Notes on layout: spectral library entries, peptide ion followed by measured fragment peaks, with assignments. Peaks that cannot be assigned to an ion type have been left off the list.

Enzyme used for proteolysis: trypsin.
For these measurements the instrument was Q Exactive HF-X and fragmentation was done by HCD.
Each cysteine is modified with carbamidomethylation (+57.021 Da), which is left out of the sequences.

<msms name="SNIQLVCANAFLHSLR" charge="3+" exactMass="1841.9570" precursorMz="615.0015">
<mzs>120.083 133.045 174.090 175.121 185.058 202.085 214.157 242.153 260.110 287.175 298.143 315.170 341.224 355.238 375.240 426.203 512.301 514.792 539.292 586.298 594.810 625.388 644.343 700.885 755.908 756.409 764.914 772.458 843.496 957.539 1028.577 1188.610 1287.684</mzs>
<intensities>14 9 6 20 10 100 10 29 6 6 7 24 5 6 16 8 23 7 5 6 35 15 22 21 11 21 6 18 11 17 17 22 8</intensities>
<annotation>"imm. F" "imm. C(cam)" "a2" "y1" "b2-17" "b2" "int. IQ-28" "int. IQ" "int. VC" "a3" "b3-17" "b3" "int. QLV" "int. IQL" "y3" "b4-17" "y4" "y9(2+)" "b5-17" "y10-17(2+)" "y10(2+)" "y5" "y11(2+)" "y12(2+)" "y13-18(2+)" "y13-17(2+)" "y13(2+)" "y6" "y7" "y8" "y9" "y10" "y11"</annotation>
</msms>
Confidence in the match: very strong, 99%

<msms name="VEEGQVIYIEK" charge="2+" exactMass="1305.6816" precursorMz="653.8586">
<mzs>101.073 102.057 129.105 130.088 136.078 147.115 186.091 201.126 228.137 229.122 231.102 241.086 249.165 258.148 259.096 276.160 277.159 285.159 297.124 315.134 358.165 376.228 389.244 398.245 406.205 414.203 444.178 525.236 543.246 552.311 642.320 665.396 764.466 875.502 892.526 949.549 1060.579 1078.594 1189.622 1207.637</mzs>
<intensities>3 11 6 4 4 12 11 100 2 83 4 7 3 15 8 18 8 6 13 13 8 6 20 3 3 8 2 8 5 50 3 33 24 3 5 30 6 50 3 12</intensities>
<annotation>"imm. Q" "imm. E" "y1-18" "y1-17" "imm. Y" "y1" "int. GQ" "a2" "int. QV" "b2" "int. EE-28" "int. EE-18" "int. IY-28" "y2-18" "int. EE" "y2" "int. IY" "int. GQV" "int. EGQ-18" "int. EGQ" "b3" "int. VIY" "y3" "int. GQVI" "int. YIE" "int. EGQV" "int. EEGQ" "b5-18" "b5" "y4" "b6" "y5" "y6" "y7-17" "y7" "y8" "y9-18" "y9" "y10-18" "y10"</annotation>
</msms>
Confidence in the match: very strong, 99%

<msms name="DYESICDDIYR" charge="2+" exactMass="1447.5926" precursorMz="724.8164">
<mzs>102.057 133.045 136.078 173.131 175.122 199.074 201.126 217.085 251.106 261.091 265.122 279.102 293.117 338.187 380.149 390.134 391.096 408.146 421.181 451.273 477.168 495.180 566.301 681.330 841.362 954.449 1041.481 1152.520 1170.526</mzs>
<intensities>5 3 15 6 13 5 6 4 100 3 3 40 3 9 2 2 3 12 3 10 18 7 12 12 54 19 43 5 18</intensities>
<annotation>"imm. E" "imm. C(cam)" "imm. Y" "int. SI-28" "y1" "int. ES-18" "int. SI" "int. ES" "a2" "b2-18" "int. YE-28" "b2" "int. YE" "y2" "a3" "b3-18" "int. CDD" "b3" "y6(2+)" "y3" "b4-18" "b4" "y4" "y5" "y6" "y7" "y8" "y9-18" "y9"</annotation>
</msms>
Confidence in the match: very strong, 99%

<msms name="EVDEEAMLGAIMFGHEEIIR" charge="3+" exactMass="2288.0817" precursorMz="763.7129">
<mzs>102.057 175.122 201.126 211.111 229.121 242.153 326.139 374.126 686.866 743.404 808.929 835.453 844.446 853.467 1000.536 1131.579 1244.668 1372.719</mzs>
<intensities>17 18 100 22 19 16 24 26 50 34 24 29 26 36 36 47 15 27</intensities>
<annotation>"a1" "y1" "a2" "b2-18" "b2" "int. LGA" "b3-18" "int. DEE" "y12(2+)" "y13(2+)" "y14(2+)" "y7-18" "y15(2+)" "y7" "y8" "y9" "y10" "y12"</annotation>
</msms>
Confidence in the match: very strong, 99%

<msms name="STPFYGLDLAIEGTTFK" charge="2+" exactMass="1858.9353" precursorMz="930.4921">
<mzs>120.083 129.104 136.078 147.115 161.094 189.089 217.137 245.132 268.132 294.185 395.233 405.221 408.198 433.215 465.220 553.307 578.304 682.353 693.332 795.434 836.450 866.475 979.561 1094.582 1207.679 1264.697 1427.760 1574.843</mzs>
<intensities>19 36 14 13 13 10 91 100 17 10 10 11 33 13 17 32 18 35 21 28 71 46 32 66 23 89 66 12</intensities>
<annotation>"imm. F" "y1-18" "imm. Y" "y1" "a2" "b2" "int. PF-28" "int. PF" "b3-18" "y2" "y3" "a4" "int. PFY" "b4" "int. PFYG" "y5" "int. PFYGL" "y6" "int. PFYGLD" "y7" "y15(2+)" "y8" "y9" "y10" "y11" "y12" "y13" "y14"</annotation>
</msms>
Confidence in the match: very strong, 99%